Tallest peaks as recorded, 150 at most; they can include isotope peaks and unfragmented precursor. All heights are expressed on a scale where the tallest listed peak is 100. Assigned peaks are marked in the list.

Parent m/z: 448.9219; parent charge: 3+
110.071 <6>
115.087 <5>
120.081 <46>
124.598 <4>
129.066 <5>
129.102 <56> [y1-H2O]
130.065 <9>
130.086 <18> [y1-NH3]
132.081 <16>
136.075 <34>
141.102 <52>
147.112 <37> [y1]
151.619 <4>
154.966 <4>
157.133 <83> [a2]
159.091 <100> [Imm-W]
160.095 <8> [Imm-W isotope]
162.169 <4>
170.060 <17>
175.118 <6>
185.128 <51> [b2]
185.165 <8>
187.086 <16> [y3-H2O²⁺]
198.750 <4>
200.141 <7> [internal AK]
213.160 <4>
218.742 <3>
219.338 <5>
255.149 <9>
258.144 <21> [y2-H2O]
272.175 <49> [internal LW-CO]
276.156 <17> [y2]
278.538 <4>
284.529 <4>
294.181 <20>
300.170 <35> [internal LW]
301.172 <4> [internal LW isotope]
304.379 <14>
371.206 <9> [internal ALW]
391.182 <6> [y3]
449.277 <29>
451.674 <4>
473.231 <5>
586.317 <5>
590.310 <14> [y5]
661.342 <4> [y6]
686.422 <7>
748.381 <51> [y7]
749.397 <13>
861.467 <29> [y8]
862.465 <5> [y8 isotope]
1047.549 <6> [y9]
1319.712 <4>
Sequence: IALWLSAAKDEK (confidence 0.99)
Chemical formula: C62H101N15O18
Calculated mass: 1343.7449 Da
Precursor error: -0.8 ppm
Backbone bonds with an ion: 9 of 11
Order not shown by the fragments: I1-A2, A8-K9

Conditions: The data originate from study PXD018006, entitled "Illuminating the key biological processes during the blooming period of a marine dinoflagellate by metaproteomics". The origin of the sample is Prorocentrum donghaiense. Conditions of this sample: material: cells (field phytoplankton); setting: coastal sea, dinoflagellate bloom area; extract: tryptic peptides, high-pH reversed-phase fraction. Digestion: trypsin. Recorded with HCD fragmentation (instrument: Q Exactive HF).